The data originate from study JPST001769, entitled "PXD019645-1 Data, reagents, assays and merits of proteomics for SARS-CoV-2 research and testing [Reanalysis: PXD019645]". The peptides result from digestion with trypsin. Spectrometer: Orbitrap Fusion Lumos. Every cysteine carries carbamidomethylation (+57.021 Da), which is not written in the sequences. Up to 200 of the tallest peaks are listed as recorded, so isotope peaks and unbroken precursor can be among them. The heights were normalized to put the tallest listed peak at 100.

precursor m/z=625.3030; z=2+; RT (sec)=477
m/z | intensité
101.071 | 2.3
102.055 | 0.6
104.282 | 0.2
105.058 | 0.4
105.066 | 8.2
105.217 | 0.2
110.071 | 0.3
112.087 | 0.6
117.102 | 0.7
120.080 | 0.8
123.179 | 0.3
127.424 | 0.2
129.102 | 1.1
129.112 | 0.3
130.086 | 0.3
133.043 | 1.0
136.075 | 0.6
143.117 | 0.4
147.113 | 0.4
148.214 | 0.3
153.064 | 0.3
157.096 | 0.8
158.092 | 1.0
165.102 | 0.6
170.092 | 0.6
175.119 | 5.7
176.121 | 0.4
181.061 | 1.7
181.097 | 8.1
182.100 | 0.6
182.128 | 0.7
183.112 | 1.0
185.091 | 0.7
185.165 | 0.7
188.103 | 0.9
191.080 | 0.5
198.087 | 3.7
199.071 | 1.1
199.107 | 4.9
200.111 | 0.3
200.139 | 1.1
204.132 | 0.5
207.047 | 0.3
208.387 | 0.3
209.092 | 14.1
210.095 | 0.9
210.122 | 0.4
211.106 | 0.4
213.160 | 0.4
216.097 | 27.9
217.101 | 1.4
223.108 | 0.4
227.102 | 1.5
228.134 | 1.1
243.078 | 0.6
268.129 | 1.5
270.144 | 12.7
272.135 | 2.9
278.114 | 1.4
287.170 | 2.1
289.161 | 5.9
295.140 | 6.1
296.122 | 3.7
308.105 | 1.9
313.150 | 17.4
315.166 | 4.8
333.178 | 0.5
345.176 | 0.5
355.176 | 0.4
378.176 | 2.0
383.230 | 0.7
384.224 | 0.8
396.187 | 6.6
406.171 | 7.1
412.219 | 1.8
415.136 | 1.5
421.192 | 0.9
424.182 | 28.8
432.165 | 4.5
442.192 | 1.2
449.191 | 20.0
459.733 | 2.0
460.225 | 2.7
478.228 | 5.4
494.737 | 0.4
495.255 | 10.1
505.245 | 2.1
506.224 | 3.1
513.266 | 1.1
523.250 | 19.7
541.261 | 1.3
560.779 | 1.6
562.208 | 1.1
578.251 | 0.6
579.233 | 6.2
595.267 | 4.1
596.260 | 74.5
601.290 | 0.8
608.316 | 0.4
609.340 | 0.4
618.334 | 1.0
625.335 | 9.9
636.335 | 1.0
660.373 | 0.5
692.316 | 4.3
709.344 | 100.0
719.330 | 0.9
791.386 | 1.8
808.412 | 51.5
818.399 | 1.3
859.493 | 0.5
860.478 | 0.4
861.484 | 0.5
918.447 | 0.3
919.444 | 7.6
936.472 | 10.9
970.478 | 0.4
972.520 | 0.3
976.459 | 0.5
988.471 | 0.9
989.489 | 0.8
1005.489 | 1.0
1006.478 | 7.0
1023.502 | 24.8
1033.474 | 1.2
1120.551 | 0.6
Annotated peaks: y(5) 709.344, y(4) 596.260, y(6) 808.412, b(4)-H2O 424.182, SQ internal 216.097, y(8) 1023.502, y(3) 449.191, b(5)-H2O 523.250, PSQ internal 313.150, b(2)-H2O 209.092, y(7) 936.472, y(7)-NH3 919.444, y(8)-NH3 1006.478, y(4)-NH3 579.233, PSQ-H2O internal 295.140, y(2) 289.161, y(1) 175.119, a(2) 199.107, SQV internal 315.166, y(3)-NH3 432.165, y(5)-NH3 692.316, SQ-H2O internal 198.087, b(3)-H2O 296.122, y(2)-NH3 272.135, y(7)-NH3²⁺ 460.225, immonium Q 101.071, FC internal 308.105, y(6)-NH3 791.386, PSQV internal 412.219, y(9)²⁺ 560.779, b(2) 227.102, SQ internal M+1 217.101, b(5) 541.261, b(4) 442.192, QV-CO internal 200.139, a(5) 513.266, QV internal 228.134, b(6)-H2O 636.335, immonium C(cam) 133.043, y(1)-NH3 158.092, y(8)-H2O 1005.489, b(2)-H2O M+1 210.095, IFC internal 421.192, SQ-CO internal 188.103, immonium F 120.080, PS-CO internal 157.096, VI-CO internal 185.165, PS internal 185.091, y(4)-H2O 578.251, a(1) 102.055, immonium R-NH3 112.087, y(9) 1120.551, VI internal 213.160, y(5)²⁺ 355.176, y(1) M+1 176.121, a(2) M+1 200.111, immonium R 129.112
Likeliest peptide: EPSQVIFCNR - 0.99
Modifications: only the fixed ones | Molecular formula: C53H84N16O17S | Calculated monoisotopic mass: 1248.5921 Da | Error: -0.5 ppm | Explained intensity: 81% | Bonds covered: 9 of 9 | Stretches of unproven order: none